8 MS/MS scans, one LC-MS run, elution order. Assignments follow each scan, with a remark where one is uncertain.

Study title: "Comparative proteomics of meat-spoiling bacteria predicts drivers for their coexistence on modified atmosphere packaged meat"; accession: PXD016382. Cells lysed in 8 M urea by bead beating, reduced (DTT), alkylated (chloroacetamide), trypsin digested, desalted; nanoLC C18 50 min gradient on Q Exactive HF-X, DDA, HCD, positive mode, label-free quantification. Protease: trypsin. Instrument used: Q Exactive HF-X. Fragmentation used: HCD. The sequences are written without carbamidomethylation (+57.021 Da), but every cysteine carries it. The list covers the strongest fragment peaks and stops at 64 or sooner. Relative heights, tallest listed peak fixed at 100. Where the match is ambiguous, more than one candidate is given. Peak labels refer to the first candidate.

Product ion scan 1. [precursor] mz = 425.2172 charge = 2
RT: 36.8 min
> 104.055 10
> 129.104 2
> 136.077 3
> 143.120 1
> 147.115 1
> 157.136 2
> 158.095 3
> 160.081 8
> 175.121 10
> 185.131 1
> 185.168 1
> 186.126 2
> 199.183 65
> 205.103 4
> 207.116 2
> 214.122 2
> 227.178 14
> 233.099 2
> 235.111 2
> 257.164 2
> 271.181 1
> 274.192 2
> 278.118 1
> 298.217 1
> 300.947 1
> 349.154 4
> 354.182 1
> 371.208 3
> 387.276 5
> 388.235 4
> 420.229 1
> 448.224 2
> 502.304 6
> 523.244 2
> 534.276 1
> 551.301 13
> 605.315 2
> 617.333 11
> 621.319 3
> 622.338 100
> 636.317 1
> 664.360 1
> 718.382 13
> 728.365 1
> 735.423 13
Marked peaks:
175.121 y1
387.276 y3
502.304 y4
617.333 y5
718.382 y6
233.099 b2
158.095 y1-NH3
271.181 y2-NH3
205.103 a2
104.055 M immonium
Matches:
* MTDDVIR | 99%
Modified residues: none | Matched intensity: 19% | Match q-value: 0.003

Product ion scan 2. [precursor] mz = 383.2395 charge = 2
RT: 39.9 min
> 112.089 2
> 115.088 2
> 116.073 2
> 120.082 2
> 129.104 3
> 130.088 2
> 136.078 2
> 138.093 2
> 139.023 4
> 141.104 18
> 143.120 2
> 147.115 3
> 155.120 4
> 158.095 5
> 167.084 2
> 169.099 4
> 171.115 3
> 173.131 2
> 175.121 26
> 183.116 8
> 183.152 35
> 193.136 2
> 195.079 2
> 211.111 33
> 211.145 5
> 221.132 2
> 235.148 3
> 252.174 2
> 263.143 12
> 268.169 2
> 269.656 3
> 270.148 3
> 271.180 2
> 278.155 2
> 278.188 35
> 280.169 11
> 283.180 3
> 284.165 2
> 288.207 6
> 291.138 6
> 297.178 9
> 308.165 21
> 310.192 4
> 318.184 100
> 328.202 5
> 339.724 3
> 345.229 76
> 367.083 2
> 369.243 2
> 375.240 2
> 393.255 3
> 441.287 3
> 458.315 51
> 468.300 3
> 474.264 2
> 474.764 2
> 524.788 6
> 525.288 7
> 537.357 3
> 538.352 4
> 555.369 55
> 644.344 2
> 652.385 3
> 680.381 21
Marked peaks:
175.121 y1
288.207 y2
345.229 y3
458.315 y4
555.369 y5
278.188 y5 2+
652.385 y6
211.111 b2
308.165 b3
158.095 y1-NH3
271.180 y2-NH3
328.202 y3-NH3
441.287 y4-NH3
318.184 y6-NH3 2+
291.138 b3-NH3
183.116 a2
280.169 a3
143.120 internal-IG-CO
167.084 internal-N[Ammonia-loss]P-CO
171.115 internal-IG
183.152 internal-PI-CO
195.079 internal-N[Ammonia-loss]P
211.145 internal-PI
268.169 internal-PIG
112.089 R-NH3 immonium
Matches:
* IN[Ammonia-loss]PIGLR | 75%

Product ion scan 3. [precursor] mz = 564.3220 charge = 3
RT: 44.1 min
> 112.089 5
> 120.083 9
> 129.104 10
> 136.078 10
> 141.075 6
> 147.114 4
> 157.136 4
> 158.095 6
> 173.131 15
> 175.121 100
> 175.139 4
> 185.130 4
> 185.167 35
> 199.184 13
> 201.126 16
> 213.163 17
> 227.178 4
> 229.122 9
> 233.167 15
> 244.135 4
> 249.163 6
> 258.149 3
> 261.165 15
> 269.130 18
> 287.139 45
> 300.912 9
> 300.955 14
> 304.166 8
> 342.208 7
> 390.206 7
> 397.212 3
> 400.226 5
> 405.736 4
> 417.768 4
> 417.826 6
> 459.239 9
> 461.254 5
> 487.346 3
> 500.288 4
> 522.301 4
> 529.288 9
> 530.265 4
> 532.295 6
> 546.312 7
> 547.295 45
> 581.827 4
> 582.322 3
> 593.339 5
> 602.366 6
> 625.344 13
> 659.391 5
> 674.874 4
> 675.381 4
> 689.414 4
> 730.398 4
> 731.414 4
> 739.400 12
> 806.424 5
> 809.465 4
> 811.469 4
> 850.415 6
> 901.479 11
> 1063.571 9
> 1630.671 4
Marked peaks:
175.121 y1
487.346 y4
602.366 y5
659.391 y6
806.424 y7
1063.571 y10
532.295 y10 2+
581.827 y11 2+
625.344 y12 2+
674.874 y13 2+
739.400 y14 2+
213.163 b2
342.208 b3
158.095 y1-NH3
500.288 y10-CH4SO 2+
593.339 y12-CH4SO 2+
730.398 y14-H2O 2+
185.167 a2
258.149 internal-GSL
112.089 R-NH3 immonium
675.381 y13 2+ M+1
Matches:
* IVEVSVGSLM[Oxidation]GDAIKR selected as M+1 | 99%
Modified residues: oxidation on M10 | Matched intensity: 40% | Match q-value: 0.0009 | Protein's organism: Carnobacterium divergens

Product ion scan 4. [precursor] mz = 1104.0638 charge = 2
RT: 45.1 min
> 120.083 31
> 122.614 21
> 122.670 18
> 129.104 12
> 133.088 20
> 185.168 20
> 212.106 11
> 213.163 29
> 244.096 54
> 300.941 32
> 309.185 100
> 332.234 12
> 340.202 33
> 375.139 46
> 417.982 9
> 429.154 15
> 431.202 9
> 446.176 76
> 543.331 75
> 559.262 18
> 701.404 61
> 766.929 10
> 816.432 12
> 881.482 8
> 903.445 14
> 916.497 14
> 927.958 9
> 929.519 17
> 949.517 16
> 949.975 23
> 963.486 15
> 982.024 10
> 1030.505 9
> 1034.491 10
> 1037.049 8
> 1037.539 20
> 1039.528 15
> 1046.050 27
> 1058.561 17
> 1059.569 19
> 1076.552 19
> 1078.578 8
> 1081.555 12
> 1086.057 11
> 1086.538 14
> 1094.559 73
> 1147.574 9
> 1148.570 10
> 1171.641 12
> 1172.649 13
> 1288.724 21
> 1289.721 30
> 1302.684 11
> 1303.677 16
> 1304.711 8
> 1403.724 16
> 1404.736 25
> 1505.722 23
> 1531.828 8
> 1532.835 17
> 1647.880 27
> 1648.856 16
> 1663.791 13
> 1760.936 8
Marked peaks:
332.234 y3
543.331 y5
701.404 y7
816.432 y8
929.519 y9
1058.561 y10
1171.641 y11
1302.684 y12
1403.724 y13
1531.828 y14
244.096 b2
375.139 b3
446.176 b4
559.262 b5
903.445 b8
1147.574 b10
129.104 y1-H2O
429.154 b4-NH3
1094.559 precursor-NH3 2+
340.202 internal-PNK
431.202 internal-MAID
1059.569 y10 M+1
1148.570 b10 M+1
1172.649 y11 M+1
1303.677 y12 M+1
1404.736 y13 M+1
1532.835 y14 M+1
Matches:
* DQMAIDKTMIELDGTPNKGK selected as M+2 | 99%
Modified residues: none | Matched intensity: 50% | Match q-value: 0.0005

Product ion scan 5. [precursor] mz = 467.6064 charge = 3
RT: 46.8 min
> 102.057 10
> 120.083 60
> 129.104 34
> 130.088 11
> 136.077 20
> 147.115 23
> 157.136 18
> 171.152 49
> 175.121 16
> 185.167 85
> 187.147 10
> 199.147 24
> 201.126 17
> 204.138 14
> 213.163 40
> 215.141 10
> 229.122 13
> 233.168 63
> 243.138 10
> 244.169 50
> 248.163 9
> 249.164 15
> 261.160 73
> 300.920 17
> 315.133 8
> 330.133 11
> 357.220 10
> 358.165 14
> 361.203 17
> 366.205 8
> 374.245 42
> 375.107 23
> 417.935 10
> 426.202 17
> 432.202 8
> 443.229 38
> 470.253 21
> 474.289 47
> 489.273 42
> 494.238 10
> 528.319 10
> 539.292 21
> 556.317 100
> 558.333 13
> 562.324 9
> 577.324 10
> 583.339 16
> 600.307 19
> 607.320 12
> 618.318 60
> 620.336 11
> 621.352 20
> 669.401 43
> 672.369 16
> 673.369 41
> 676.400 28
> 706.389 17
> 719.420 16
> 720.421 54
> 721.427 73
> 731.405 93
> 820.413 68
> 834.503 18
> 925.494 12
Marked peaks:
147.115 y1
204.138 y2
261.160 y3
374.245 y4
489.273 y5
618.318 y6
731.405 y7
366.205 y7 2+
443.229 b4
556.317 b5
669.401 b6
129.104 y1-H2O
130.088 y1-NH3
357.220 y4-NH3
600.307 y6-H2O
426.202 b4-NH3
539.292 b5-NH3
528.319 a5
315.133 internal-DAQ
358.165 internal-LED
102.057 E immonium
Matches:
* KDAQLLLEDIGGK selected as M+1 | 99%
Modified residues: none | Matched intensity: 38% | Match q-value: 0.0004

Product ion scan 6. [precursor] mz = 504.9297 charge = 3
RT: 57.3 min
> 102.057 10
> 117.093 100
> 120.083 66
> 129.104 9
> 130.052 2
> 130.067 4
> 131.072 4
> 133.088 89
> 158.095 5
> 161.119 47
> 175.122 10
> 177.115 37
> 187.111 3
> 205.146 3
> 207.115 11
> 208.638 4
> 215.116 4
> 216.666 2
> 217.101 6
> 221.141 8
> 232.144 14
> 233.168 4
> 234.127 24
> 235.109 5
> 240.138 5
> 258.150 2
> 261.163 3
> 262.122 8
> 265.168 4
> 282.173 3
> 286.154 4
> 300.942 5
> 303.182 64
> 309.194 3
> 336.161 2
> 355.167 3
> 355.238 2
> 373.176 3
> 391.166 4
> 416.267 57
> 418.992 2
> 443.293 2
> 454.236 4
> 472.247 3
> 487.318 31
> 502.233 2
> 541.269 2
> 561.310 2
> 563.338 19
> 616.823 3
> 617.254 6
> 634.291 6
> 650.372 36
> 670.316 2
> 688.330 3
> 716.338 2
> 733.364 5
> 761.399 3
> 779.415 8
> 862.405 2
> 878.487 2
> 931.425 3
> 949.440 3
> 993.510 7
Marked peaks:
175.122 y1
232.144 y2
303.182 y3
416.267 y4
208.638 y4 2+
563.338 y5
282.173 y5 2+
650.372 y6
779.415 y7
878.487 y8
993.510 y9
561.310 y10 2+
262.122 b2
391.166 b3
634.291 b5
733.364 b6
862.405 b7
949.440 b8
158.095 y1-NH3
215.116 y2-NH3
286.154 y3-NH3
761.399 y7-H2O
616.823 y11-H2O 2+
502.233 b4-NH3
716.338 b6-NH3
931.425 b8-H2O
234.127 a2
207.115 internal-SF-CO
217.101 internal-SF-H2O
233.168 internal-FL-CO
235.109 internal-SF
240.138 internal-EK-H2O
258.150 internal-EK
261.163 internal-FL
355.167 internal-EKD-H2O
373.176 internal-EKD
472.247 internal-EKDV
102.057 E immonium
120.083 F immonium
Matches:
* NFEKDVESFLAGR selected as M+1 | 99%
Modified residues: none | Matched intensity: 53% | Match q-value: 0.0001

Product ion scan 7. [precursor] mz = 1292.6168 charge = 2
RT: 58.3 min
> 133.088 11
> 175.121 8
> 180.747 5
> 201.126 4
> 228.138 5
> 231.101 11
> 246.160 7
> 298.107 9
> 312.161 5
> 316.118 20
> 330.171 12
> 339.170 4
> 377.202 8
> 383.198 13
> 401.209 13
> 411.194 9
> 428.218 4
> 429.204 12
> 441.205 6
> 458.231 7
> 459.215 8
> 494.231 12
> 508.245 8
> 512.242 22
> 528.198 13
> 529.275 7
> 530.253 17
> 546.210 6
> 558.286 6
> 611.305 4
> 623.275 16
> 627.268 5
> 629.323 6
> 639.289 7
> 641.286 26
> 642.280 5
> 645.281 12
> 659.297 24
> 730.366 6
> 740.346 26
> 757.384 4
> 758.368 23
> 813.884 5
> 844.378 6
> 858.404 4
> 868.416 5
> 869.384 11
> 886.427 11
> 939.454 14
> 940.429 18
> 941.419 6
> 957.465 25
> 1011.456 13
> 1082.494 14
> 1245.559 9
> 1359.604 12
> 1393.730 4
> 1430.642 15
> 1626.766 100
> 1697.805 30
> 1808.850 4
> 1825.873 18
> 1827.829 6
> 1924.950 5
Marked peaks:
175.121 y1
246.160 y2
377.202 y3
508.245 y4
639.289 y5
869.384 y7
1011.456 y9
1082.494 y10
1245.559 y11
1359.604 y12
1430.642 y13
1626.766 y15
813.884 y15 2+
1697.805 y16
1825.873 y17
1924.950 y18
316.118 b3
429.204 b4
530.253 b5
659.297 b6
758.368 b7
886.427 b8
957.465 b9
1808.850 y17-NH3
298.107 b3-H2O
411.194 b4-H2O
512.242 b5-H2O
641.286 b6-H2O
868.416 b8-H2O
939.454 b9-H2O
401.209 a4
228.138 internal-VQ
231.101 internal-TE
312.161 internal-DIT-H2O
330.171 internal-DIT
428.218 internal-EVQA
458.231 internal-TEVQ
459.215 internal-DITE
Matches:
* EADITEVQAPVANYAAAETMMMAR selected as M+1 | 99%
Modified residues: none | Matched intensity: 72% | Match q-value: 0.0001

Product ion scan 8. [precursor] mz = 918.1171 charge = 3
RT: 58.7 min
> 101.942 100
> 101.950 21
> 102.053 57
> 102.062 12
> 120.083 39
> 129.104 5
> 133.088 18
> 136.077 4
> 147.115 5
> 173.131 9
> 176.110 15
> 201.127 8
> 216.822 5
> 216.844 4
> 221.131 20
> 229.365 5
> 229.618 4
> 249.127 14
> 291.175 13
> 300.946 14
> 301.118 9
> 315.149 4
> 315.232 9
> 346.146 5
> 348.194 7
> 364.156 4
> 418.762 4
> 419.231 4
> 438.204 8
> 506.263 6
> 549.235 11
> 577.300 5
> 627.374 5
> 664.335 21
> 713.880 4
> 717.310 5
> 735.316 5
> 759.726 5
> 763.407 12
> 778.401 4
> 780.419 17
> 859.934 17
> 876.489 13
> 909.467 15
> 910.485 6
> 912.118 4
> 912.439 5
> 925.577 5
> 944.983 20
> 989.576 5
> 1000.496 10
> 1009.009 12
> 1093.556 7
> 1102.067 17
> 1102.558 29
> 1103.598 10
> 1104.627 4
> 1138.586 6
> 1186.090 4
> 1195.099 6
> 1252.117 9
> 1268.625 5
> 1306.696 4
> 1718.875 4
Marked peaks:
147.115 y1
291.175 y3
348.194 y4
419.231 y5
506.263 y6
577.300 y7
664.335 y8
763.407 y9
876.489 y10
989.576 y11
713.880 y15 2+
778.401 y16 2+
1718.875 y17
859.934 y17 2+
909.467 y18 2+
944.983 y19 2+
1009.009 y20 2+
1102.067 y21 2+
1252.117 y24 2+
249.127 b2
364.156 b3
549.235 b5
735.316 b6
129.104 y1-H2O
1000.496 y20-NH3 2+
1093.556 y21-NH3 2+
1186.090 y23-NH3 2+
346.146 b3-H2O
717.310 b6-H2O
221.131 a2
912.118 precursor-NH3 3+
301.118 internal-DGQ
120.083 F immonium
136.077 Y immonium
Matches:
* FTDGQWQAVYEEGHNILVSASAGSGK selected as M+1 | 99%
Modified residues: none | Matched intensity: 46% | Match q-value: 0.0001